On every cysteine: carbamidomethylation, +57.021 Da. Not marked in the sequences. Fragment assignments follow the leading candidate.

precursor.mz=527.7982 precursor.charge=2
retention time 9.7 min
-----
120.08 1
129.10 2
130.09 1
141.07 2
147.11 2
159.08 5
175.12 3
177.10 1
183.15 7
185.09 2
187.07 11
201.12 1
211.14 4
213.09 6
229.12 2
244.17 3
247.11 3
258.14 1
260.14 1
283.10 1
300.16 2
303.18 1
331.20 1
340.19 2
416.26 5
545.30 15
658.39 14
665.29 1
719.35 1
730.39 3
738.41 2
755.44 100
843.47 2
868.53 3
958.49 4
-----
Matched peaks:
| m/z | ion |
|---|---|
| 175.12 | y1 |
| 303.18 | y2 |
| 416.26 | y3 |
| 545.30 | y4 |
| 658.39 | y5 |
| 755.44 | y6 |
| 868.53 | y7 |
| 187.07 | b2 |
| 738.41 | y6-17 |
| 159.08 | a2 |
| 183.15 | int(IP-28) |
| 211.14 | int(IP) |
| 340.19 | int(EIP) |
Peptide candidates:
#1 GEIPLELQR	firm, 99%
Mods: none
Formula: C46H79N13O15
Theoretical neutral mass: 1053.5819 Da
Precursor error: -0.0 ppm
Matched intensity: 79%
Bond coverage: 7 of 8
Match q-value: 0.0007
Observed mass: 1053.582 Da
Order not fixed by the main ion series: G1-E2

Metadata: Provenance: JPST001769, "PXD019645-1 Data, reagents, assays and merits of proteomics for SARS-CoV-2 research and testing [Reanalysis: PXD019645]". The enzyme used for digestion was trypsin. The data come from Orbitrap Fusion Lumos.